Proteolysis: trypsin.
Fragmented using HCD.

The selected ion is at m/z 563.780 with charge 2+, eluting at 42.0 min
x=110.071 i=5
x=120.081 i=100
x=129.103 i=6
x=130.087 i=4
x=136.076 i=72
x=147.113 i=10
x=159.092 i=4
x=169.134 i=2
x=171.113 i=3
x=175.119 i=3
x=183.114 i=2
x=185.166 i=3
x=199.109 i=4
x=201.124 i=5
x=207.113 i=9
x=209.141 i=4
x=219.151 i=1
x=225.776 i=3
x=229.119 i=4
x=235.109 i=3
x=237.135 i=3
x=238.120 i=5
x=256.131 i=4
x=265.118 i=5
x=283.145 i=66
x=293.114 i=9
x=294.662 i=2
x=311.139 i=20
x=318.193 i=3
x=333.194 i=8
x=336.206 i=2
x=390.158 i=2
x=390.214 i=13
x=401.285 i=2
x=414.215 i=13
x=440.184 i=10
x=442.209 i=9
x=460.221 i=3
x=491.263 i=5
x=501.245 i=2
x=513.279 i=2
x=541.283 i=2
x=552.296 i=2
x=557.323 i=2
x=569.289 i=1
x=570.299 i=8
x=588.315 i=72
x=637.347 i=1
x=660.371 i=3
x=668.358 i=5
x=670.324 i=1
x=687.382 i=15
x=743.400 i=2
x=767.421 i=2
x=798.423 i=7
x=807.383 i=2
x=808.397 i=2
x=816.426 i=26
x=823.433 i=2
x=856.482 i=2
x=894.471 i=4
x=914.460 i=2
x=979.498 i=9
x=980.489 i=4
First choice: FYEVPTGWK
Estimated probability: 99%
PTMs: none; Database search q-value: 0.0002; Precursor neutral mass: 1125.545 Da; Order taken from the database: none
Ions assigned: 147.113 y1, 333.194 y2, 390.214 y3, 491.263 y4, 588.315 y5, 294.662 y5 2+, 687.382 y6, 816.426 y7, 979.498 y8, 311.139 b2, 440.184 b3, 129.103 y1-H2O, 130.087 y1-NH3, 570.299 y5-H2O, 798.423 y7-H2O, 283.145 a2, 171.113 internal PT-CO, 199.109 internal PT, 201.124 internal EV-CO, 229.119 internal EV, 238.120 internal PTG-H2O, 256.131 internal PTG, 265.118 internal YE-CO, 293.114 internal YE, 442.209 internal PTGW, 120.081 immonium F, 136.076 immonium Y, 159.092 immonium W